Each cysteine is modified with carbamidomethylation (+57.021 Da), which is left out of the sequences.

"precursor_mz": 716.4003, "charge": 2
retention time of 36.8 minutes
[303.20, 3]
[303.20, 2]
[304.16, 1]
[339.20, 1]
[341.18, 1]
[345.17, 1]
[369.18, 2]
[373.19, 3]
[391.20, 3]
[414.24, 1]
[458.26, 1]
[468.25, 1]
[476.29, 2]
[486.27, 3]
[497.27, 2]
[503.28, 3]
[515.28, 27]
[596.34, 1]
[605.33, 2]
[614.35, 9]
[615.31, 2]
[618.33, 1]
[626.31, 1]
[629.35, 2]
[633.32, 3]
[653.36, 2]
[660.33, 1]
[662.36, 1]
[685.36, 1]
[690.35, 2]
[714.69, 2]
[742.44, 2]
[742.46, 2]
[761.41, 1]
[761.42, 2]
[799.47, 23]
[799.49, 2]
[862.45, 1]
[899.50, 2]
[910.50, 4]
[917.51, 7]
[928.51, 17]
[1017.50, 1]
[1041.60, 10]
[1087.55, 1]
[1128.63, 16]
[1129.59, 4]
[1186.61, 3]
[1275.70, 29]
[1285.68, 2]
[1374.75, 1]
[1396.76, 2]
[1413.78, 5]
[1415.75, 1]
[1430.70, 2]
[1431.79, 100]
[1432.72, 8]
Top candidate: GVFSLQ[Deamidated]GKVPDGVK (firm, 99%)
Chemical formula: C65H106N16O20
Mass error: +6.4 ppm
Share of listed intensity explained: 85%
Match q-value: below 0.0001
From protein: Aerolysin family beta-barrel pore-forming toxin (D1632_08630, A0A3M7LCF7)
Residues: 105-118
Protein's organism: Chryseobacterium nematophagum
Measured neutral mass: 1430.786 Da
Interpreted peaks: [(1431.79, "precursor"), (1275.70, "y12"), (515.28, "y5"), (799.47, "y8"), (928.51, "y9"), (1128.63, "y11"), (1041.60, "y10"), (614.35, "y6"), (917.51, "b9"), (1129.59, "b11"), (910.50, "y9-H2O"), (373.19, "b4-H2O"), (633.32, "b6"), (1186.61, "b12"), (486.27, "b5-H2O"), (391.20, "b4"), (1285.68, "b13"), (303.20, "y3"), (690.35, "b7"), (497.27, "y5-H2O"), (629.35, "y12-H2O++"), (605.33, "a6"), (899.50, "b9-H2O"), (369.18, "VPDG internal"), (742.44, "y7"), (615.31, "b6-H2O"), (596.34, "y6-H2O"), (414.24, "Q[Deamidated]GKV internal"), (1374.75, "y13"), (304.16, "b3")]

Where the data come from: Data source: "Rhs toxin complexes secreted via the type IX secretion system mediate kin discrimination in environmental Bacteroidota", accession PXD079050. The biological material was derived from Chryseobacterium nematophagum. Conditions of this sample: material: culture supernatant (secreted proteins); genotype: wild type; time: overnight culture; extract: TCA precipitation. Proteins were proteolysed with trypsin. Data acquired on timsTOF HT.